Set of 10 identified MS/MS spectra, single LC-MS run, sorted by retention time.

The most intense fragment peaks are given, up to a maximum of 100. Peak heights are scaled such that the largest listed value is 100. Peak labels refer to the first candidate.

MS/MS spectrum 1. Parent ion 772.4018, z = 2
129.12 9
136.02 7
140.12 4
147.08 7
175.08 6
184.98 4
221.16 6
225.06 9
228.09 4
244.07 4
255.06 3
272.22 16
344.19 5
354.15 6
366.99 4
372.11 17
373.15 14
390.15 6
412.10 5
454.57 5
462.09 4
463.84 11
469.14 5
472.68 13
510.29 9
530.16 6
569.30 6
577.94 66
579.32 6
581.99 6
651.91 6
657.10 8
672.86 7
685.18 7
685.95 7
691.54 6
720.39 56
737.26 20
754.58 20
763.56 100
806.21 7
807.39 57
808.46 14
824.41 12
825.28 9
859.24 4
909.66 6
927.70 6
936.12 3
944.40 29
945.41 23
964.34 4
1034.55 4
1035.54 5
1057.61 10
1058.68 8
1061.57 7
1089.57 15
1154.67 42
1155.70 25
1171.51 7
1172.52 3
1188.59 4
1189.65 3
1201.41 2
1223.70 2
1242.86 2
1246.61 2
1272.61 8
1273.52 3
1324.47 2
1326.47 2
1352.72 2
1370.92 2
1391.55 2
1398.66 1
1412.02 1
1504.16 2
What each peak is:
mz,ion
147.08,a2+
255.06,y2-NH3+
272.22,y2+
372.11,b5-H2O+
373.15,y3+
390.15,b5+
463.84,y8-H2O++
469.14,b6-H2O+
472.68,y8++
510.29,y4+
577.94,y10++
657.10,y12++
720.39,y6+
737.26,b8+
763.56,precursor-H2O++
807.39,y7+
808.46,y7+ isotope
824.41,b9+
944.40,y8+
1034.55,b11+
1057.61,y9+
1058.68,y9+ isotope
1154.67,y10+
1155.70,y10+ isotope
1171.51,b12+
1172.52,b12+ isotope
1272.61,b13+
1273.52,b13+ isotope
Proposed sequence: SSGGTPLHSPLHTPR
Chance of being right: 99%
PTMs: none | Calculated mass: 1542.7903 Da | Share of listed intensity explained: 67% | Backbone bonds with an ion: 9 of 14 | Residues whose order the peaks leave open: S1-G3, G4-T5, P10-L11, P14-R15

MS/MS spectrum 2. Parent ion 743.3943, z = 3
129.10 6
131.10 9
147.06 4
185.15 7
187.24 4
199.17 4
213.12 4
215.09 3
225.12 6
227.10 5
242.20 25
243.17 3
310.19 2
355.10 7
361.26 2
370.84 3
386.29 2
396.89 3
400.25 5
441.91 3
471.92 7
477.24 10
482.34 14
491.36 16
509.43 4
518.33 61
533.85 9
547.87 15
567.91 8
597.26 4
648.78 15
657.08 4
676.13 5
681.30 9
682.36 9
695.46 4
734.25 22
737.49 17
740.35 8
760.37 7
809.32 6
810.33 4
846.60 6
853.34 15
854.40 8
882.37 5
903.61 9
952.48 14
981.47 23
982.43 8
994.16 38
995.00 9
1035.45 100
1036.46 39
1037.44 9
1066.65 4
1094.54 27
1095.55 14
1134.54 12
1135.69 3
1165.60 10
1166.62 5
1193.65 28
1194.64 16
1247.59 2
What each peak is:
mz,ion
129.10,y1-H2O+
147.06,y1+
225.12,b2-NH3+
242.20,b2+
386.29,y3-H2O+
441.91,b9++
482.34,b10-H2O++
491.36,b10++
518.33,y9++
547.87,b11++
567.91,y10++
597.26,b12++
681.30,y6+
809.32,y7+
882.37,b9+
981.47,b10+
982.43,b10+ isotope
994.16,y19++
1035.45,y9+
1036.46,y9+ isotope
1094.54,b11+
1095.55,b11+ isotope
1134.54,y10+
1135.69,y10+ isotope
1193.65,b12+
1194.64,b12+ isotope
1247.59,y11+
Proposed sequence: LQPDRGAGSVLVPEQGGYKEK
Chance of being right: 90%
PTMs: none | Calculated mass: 2227.1597 Da | Share of listed intensity explained: 64% | Backbone bonds with an ion: 8 of 20 | Residues whose order the peaks leave open: L1-Q2, P3-S9, P13-E14, G16-E20

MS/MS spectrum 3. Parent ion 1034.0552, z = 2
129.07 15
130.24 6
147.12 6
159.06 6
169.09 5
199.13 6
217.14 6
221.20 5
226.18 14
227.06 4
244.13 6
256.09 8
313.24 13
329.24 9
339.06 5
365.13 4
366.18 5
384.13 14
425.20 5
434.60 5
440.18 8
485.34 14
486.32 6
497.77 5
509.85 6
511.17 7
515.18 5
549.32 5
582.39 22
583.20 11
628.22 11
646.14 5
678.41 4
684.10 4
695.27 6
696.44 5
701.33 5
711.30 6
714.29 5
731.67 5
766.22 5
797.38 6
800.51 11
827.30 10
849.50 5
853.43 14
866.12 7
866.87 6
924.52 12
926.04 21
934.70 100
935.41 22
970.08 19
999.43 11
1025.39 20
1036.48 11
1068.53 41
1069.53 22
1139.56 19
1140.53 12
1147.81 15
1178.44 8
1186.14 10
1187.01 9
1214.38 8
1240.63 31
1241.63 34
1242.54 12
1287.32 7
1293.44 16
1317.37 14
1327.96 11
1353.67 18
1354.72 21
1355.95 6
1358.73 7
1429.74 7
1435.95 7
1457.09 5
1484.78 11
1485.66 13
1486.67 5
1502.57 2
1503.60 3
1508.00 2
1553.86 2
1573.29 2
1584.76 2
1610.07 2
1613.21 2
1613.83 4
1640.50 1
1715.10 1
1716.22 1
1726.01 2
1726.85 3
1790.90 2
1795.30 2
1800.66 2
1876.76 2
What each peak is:
mz,ion
329.24,y3+
485.34,y5+
486.32,y5+ isotope
582.39,y6+
678.41,y7-NH3+
695.27,y7+
714.29,b7+
827.30,b8+
853.43,y9+
924.52,y10+
934.70,y20++
970.08,y21++
999.43,b10+
1068.53,y12+
1069.53,y12+ isotope
1139.56,y13+
1140.53,y13+ isotope
1240.63,y14+
1353.67,y15+
1354.72,b15-H2O+
1484.78,y16+
1485.66,b16+
1486.67,b16+ isotope
Proposed sequence: KAPGTQMLTAGSASALPGVGPR
Chance of being right: 99%
PTMs: none | Calculated mass: 2066.0943 Da | Share of listed intensity explained: 43% | Backbone bonds with an ion: 13 of 21 | Residues whose order the peaks leave open: P3-Q6, G11-S12, S14-A15, G18-V19, G20-R22

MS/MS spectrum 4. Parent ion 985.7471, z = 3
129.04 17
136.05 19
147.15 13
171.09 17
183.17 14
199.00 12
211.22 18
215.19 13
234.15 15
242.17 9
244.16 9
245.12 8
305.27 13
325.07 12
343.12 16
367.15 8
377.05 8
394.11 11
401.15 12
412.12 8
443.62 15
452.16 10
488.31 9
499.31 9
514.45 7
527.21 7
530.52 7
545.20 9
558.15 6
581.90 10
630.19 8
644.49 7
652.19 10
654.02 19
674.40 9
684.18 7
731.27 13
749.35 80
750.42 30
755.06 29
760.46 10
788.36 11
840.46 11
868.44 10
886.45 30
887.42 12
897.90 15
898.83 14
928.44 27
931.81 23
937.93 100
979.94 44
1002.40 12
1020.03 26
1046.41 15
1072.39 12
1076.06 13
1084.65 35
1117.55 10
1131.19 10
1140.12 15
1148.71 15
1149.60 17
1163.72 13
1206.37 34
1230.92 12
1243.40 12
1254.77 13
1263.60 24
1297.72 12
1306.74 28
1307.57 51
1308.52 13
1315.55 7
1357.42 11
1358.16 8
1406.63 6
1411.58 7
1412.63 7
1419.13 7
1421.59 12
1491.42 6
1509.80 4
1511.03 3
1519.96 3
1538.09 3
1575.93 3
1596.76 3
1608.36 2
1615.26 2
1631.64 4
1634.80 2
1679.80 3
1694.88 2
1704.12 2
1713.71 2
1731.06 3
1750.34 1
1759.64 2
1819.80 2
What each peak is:
mz,ion
129.04,y1-H2O+
136.05,imm(Y)
147.15,y1+
234.15,y2+
242.17,b3+
305.27,y3+
325.07,b4-H2O+
343.12,b4+
412.12,b5-H2O+
452.16,y4+
527.21,b6-H2O+
545.20,b6+
581.90,y10++
654.02,y12++
749.35,y7+
750.42,y7+ isotope
788.36,b8+
840.46,y15++
868.44,y8-H2O+
886.45,y8+
887.42,y8+ isotope
897.90,y16++
937.93,y25+++
979.94,precursor-H2O+++
1020.03,y18++
1046.41,b10+
1084.65,y19++
1140.12,y20-H2O++
1206.37,y21++
1263.60,y22++
1306.74,y12+
1357.42,y24++
1421.59,y13+
1631.64,b15-H2O+
1679.80,y15+
Proposed sequence: SGPTSDNEEEDDEEDGSYLHPSLFASK
Chance of being right: 99%
PTMs: none | Calculated mass: 2954.2214 Da | Share of listed intensity explained: 53% | Backbone bonds with an ion: 19 of 26 | Residues whose order the peaks leave open: S1-G2, N7-E8, G16-S17, Y18-L19, P21-L23

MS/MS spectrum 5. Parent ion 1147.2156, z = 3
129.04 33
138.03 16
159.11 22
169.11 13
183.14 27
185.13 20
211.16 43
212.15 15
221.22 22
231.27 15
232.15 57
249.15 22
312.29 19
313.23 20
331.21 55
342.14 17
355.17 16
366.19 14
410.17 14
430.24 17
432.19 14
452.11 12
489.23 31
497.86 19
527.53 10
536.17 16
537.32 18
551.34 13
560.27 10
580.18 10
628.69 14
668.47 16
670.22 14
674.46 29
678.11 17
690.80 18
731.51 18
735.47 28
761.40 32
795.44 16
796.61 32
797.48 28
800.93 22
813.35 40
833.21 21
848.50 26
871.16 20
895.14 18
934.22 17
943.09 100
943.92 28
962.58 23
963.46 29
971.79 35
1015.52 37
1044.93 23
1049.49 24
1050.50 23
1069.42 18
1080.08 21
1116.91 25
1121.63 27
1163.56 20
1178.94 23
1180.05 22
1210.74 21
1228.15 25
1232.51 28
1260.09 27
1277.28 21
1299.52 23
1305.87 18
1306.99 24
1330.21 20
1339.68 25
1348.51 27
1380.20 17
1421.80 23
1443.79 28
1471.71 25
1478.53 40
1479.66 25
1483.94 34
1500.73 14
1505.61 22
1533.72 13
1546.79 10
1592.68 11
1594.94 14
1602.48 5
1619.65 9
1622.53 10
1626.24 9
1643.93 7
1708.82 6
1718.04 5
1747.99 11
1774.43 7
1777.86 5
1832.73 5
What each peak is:
mz,ion
129.04,b2+
232.15,y2+
313.23,y3-H2O+
331.21,y3+
430.24,b5+
432.19,y4+
489.23,y5+
560.27,y6+
674.46,y8+
761.40,y9+
795.44,b9-H2O+
796.61,y18++
813.35,b9+
848.50,y10+
943.09,y21++
962.58,y11+ or y22-H2O++
971.79,y22++
1049.49,y12+
1163.56,y13+
1478.53,y17+
1479.66,y17+ isotope
1505.61,y33++
Proposed sequence: GAVDSPSQAGPLETTSGPPVLGGNSNSNSSGGAGTVGR
Chance of being right: 99%
PTMs: none | Calculated mass: 3438.6247 Da | Share of listed intensity explained: 33% | Backbone bonds with an ion: 17 of 37 | Residues whose order the peaks leave open: G1-A2, V3-S5, P6-A9, G10-S16, P18-V20, G22-S25, S27-N28, G37-R38

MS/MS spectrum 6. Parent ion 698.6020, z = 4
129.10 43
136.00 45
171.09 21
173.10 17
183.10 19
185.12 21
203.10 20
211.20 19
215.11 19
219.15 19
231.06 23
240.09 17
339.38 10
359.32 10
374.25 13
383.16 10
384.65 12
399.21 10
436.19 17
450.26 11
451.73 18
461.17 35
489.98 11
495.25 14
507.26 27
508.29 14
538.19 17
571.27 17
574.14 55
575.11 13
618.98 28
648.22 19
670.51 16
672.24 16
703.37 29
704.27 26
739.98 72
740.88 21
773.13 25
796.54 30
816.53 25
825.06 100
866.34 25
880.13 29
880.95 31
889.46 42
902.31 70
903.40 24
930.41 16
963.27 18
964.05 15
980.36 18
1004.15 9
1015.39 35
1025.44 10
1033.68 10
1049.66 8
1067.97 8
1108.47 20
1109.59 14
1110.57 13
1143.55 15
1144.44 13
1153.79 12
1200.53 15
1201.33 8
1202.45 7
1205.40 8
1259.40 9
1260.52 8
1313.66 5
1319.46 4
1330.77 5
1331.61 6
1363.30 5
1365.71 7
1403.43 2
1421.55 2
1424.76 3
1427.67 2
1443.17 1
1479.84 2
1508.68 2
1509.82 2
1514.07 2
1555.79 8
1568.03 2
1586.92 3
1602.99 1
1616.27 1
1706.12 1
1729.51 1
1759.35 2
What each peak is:
mz,ion
136.00,imm(Y)
231.06,b2+ or y4++
374.25,y3+
451.73,b8++
461.17,y4+
574.14,y5+
575.11,y5+ isotope
618.98,y10++
648.22,b12-H2O++
703.37,y6+
739.98,y12++
773.13,b7+
796.54,y13++
825.06,y14++
866.34,y7+
880.13,y15-H2O++
889.46,y15++
902.31,b8+
903.40,b8+ isotope
980.36,y8+
1015.39,b9+
1108.47,y9+
1143.55,b10+
1200.53,b11+
1201.33,b11+ isotope
1313.66,b12+
1365.71,y11+
1555.79,b14+
Proposed sequence: DDTGRVEELQGLLEKQNYELSQAR
Chance of being right: 99%
PTMs: none | Calculated mass: 2790.3784 Da | Share of listed intensity explained: 52% | Backbone bonds with an ion: 15 of 23 | Residues whose order the peaks leave open: D1-E7, Q22-R24

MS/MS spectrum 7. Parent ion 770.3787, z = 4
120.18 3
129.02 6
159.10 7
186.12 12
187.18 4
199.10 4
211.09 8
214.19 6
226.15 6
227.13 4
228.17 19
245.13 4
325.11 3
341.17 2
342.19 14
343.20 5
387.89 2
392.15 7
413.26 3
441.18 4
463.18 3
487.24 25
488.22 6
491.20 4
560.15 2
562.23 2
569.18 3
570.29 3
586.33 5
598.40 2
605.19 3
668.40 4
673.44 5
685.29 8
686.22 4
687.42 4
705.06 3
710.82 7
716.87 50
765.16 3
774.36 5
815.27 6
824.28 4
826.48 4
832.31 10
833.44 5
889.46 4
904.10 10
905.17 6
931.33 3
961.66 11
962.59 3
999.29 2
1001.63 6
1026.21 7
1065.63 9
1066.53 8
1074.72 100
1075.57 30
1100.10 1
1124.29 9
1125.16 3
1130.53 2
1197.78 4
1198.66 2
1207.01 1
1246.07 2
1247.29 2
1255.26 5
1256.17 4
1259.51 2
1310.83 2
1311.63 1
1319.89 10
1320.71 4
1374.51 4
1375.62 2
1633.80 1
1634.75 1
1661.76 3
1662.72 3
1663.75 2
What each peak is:
mz,ion
120.18,imm(F)
211.09,b2-NH3+
228.17,b2+
245.13,y2-NH3+
325.11,b3-NH3+
342.19,b3+
387.89,y7++
413.26,a4+
441.18,b4+
487.24,y4+
488.22,y4+ isotope
570.29,b5+
586.33,y5+
673.44,y6+
685.29,b6+
686.22,b6+ isotope
716.87,y19+++
774.36,y7+
815.27,b7-NH3+
832.31,b7+
833.44,b7+ isotope
889.46,y8+
904.10,y16++
931.33,b8+
961.66,y17++
1026.21,y18++
1065.63,y19-H2O++
1074.72,y19++
1124.29,y20++
1197.78,y21++
1255.26,y22++
1319.89,y23++
Proposed sequence: VQNVEDFVPEDGLDRSFLEDTSVPKDK
Chance of being right: 99%
PTMs: none | Calculated mass: 3077.4829 Da | Share of listed intensity explained: 63% | Backbone bonds with an ion: 15 of 26 | Residues whose order the peaks leave open: V1-Q2, G12-E19, P24-K27

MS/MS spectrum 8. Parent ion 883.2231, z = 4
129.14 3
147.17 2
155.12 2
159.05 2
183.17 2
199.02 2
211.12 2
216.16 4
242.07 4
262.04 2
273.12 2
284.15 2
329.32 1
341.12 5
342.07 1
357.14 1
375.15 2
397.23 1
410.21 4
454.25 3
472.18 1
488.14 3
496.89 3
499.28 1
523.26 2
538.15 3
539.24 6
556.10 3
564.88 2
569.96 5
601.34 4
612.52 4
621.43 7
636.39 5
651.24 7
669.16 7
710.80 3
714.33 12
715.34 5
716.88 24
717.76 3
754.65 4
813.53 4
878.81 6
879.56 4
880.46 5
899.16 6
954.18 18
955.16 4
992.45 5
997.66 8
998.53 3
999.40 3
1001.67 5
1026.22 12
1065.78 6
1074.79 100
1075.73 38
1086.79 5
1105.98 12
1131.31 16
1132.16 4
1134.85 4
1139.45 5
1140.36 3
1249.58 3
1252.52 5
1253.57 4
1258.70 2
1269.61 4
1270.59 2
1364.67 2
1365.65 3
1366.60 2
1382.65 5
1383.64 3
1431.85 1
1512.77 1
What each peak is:
mz,ion
147.17,y1+
216.16,b2+
262.04,y2+
375.15,y3+
538.15,b6-H2O+
556.10,b6+
651.24,b7-H2O+
669.16,b7+
714.33,y6-NH3+
715.34,y6-NH3+ isotope
716.88,y20+++
954.18,y17++
997.66,y18++
1026.22,y19++
1074.79,y20++
1105.98,y31+++
1131.31,y21++
1269.61,b12+
1270.59,b12+ isotope
1365.65,b13-NH3+
1366.60,b13-NH3+ isotope
Proposed sequence: QSGPGELPDKFIIPGSPAIISIRQEPANNQIDK
Chance of being right: 99%
PTMs: none | Calculated mass: 3528.8576 Da | Share of listed intensity explained: 52% | Backbone bonds with an ion: 11 of 32 | Residues whose order the peaks leave open: Q1-S2, G3-E6, P8-I12, P17-Q30

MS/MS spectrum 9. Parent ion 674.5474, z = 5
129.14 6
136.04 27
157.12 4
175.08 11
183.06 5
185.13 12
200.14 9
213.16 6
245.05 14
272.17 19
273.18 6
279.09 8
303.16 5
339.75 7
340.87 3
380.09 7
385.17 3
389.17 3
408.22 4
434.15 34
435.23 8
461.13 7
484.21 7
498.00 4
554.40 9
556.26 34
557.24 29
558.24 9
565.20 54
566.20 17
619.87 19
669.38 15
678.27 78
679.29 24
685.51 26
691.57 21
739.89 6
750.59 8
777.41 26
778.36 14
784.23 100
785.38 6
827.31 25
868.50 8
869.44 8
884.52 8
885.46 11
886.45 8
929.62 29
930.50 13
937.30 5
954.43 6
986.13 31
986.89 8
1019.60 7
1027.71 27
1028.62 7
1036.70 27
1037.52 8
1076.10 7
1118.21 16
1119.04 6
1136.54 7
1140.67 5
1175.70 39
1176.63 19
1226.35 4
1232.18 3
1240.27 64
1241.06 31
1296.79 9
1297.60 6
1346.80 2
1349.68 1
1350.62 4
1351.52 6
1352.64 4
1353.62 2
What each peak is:
mz,ion
136.04,imm(Y)
175.08,y1+
183.06,b2-NH3+
200.14,b2+
303.16,y2+
339.75,y5++
389.17,y6++
434.15,y3+
435.23,y3+ isotope
565.20,y4+
566.20,y4+ isotope
678.27,y5+
679.29,y5+ isotope
691.57,b18+++
750.59,b13++
777.41,y6+
778.36,y6+ isotope
784.23,b20+++
827.31,b21+++
869.44,y14-H2O++
929.62,b16++
986.13,b17++
1027.71,b18-H2O++
1036.70,b18++
1118.21,b19++
1175.70,b20++
1240.27,b21++
1296.79,b22++
Proposed sequence: AQLGEDIRRIPIHNEDITYDELVLMMQR
Chance of being right: 99%
PTMs: none | Calculated mass: 3367.7017 Da | Share of listed intensity explained: 61% | Backbone bonds with an ion: 14 of 27 | Residues whose order the peaks leave open: A1-Q2, L3-H13, N14-D16

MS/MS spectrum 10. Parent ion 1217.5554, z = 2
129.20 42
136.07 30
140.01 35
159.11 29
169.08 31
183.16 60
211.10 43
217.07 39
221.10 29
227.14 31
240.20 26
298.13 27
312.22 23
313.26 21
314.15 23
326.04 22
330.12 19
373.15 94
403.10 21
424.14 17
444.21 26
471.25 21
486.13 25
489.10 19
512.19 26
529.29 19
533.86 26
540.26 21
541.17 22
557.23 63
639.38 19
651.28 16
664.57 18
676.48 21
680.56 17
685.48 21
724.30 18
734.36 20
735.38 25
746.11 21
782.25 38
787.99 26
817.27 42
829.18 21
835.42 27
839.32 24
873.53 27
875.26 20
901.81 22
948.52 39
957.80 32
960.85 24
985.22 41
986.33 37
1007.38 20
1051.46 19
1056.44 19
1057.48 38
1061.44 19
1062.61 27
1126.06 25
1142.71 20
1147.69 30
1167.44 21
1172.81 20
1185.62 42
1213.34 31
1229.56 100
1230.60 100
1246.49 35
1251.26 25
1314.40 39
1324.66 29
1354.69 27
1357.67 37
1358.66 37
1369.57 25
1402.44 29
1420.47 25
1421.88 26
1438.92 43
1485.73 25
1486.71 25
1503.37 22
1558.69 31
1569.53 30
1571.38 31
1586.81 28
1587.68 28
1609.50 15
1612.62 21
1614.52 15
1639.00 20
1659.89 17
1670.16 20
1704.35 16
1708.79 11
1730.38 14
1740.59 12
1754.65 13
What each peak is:
mz,ion
486.13,y5-NH3+
529.29,a5+
540.26,b5-NH3+
557.23,b5+
782.25,b7+
839.32,b8+
1057.48,b10+
1167.44,b12-H2O+
1185.62,b12+
1314.40,b13+
1558.69,b15+
Proposed sequence: LAPFQPQGFAGAEEDEDEQVSAV
Chance of being right: 90%
PTMs: none | Calculated mass: 2433.0972 Da | Share of listed intensity explained: 13% | Backbone bonds with an ion: 7 of 22 | Residues whose order the peaks leave open: L1-Q5, P6-Q7, F9-A10, G11-A12, E14-D15, E16-V23

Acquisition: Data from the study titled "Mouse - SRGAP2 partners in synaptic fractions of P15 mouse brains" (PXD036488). Biological source: Mus musculus. Sample details: strain: Swiss; material: brain synaptic membrane fraction; time: postnatal day 15; extract: co-immunoprecipitation, on-bead tryptic digest. The protease here was trypsin. Mass spectrometer Orbitrap Fusion, fragmentation HCD. Expect fragment mass errors of up to 0.5 m/z.